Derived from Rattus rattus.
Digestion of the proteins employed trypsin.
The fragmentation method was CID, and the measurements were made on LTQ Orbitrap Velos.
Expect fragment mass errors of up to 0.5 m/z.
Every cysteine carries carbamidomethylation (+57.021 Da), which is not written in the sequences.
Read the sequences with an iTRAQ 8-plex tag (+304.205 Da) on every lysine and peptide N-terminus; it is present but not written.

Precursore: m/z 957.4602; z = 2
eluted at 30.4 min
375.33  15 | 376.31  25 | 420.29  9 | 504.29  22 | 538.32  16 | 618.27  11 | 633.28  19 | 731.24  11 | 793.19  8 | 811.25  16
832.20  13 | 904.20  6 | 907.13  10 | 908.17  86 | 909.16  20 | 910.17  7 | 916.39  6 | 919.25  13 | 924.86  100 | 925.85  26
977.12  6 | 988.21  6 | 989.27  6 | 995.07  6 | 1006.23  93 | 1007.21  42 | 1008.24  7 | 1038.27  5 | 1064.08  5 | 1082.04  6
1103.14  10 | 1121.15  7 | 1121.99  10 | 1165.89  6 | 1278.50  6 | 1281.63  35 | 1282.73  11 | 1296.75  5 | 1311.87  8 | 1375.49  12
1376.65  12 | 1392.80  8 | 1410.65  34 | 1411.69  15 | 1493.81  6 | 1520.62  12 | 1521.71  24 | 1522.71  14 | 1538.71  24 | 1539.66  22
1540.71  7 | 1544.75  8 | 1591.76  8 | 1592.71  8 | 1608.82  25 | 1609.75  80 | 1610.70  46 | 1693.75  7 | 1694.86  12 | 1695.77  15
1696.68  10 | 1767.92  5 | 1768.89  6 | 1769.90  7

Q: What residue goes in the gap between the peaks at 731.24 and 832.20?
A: The residue matching the gap of 100.96 is threonine (T), residue mass 101.05.

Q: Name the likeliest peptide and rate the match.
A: AQECDSSTLNESIR (99%)

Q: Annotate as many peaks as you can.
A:
mz,ion
375.33,y3
618.27,y5
731.24,y6
832.20,y7
919.25,y8
1006.23,y9
1281.63,y11
1410.65,y12
1538.71,y13
376.31,b1
633.28,b3
793.19,b4
908.17,b5
1296.75,b9
1520.62,y13-H2O
1278.50,b9-H2O
1608.82,b12-H2O
1609.75,b12-NH3
504.29,y4 or b2
1392.80,b10-H2O or y12-H2O
1521.71,b11-H2O or y13-NH3
909.16,b5 isotope
1007.21,y9 isotope
1282.73,y11 isotope
1411.69,y12 isotope
1610.70,b12-NH3 isotope